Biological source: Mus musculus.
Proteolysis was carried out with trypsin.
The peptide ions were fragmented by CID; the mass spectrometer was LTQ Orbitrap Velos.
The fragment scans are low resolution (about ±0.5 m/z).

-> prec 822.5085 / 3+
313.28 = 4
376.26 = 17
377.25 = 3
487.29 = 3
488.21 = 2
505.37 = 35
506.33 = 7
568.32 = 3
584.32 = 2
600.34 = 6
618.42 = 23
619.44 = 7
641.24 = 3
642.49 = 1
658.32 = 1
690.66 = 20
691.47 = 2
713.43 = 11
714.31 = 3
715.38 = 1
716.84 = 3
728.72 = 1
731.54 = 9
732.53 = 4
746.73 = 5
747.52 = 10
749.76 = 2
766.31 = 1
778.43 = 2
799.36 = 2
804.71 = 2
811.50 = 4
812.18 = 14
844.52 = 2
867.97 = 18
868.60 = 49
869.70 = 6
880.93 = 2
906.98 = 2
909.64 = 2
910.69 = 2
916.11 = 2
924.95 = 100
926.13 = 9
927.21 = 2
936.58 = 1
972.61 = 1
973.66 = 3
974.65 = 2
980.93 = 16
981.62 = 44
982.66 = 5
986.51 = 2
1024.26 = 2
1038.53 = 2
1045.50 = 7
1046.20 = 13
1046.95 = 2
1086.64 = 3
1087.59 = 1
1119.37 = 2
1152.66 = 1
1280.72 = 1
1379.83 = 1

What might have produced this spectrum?
(tmt)-ALAVEPGLTAQVLELLLEK(tmt)
Confidence: near certain

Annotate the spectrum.
376.26	y1
377.25	y1 iso1
505.37	y2
506.33	y2 iso1
618.42	y3
619.44	y3 iso1
641.24	b11^2
690.66	b12^2
713.43	b5
714.31	b5 iso1
731.54	y4
732.53	y4 iso1
811.50	b14^2
844.52	y5
867.97	b15^2 or y14-18^2
924.95	b16^2
973.66	y6
980.93	b17^2 or b8
1086.64	y7
1087.59	y7 iso1
1379.83	b12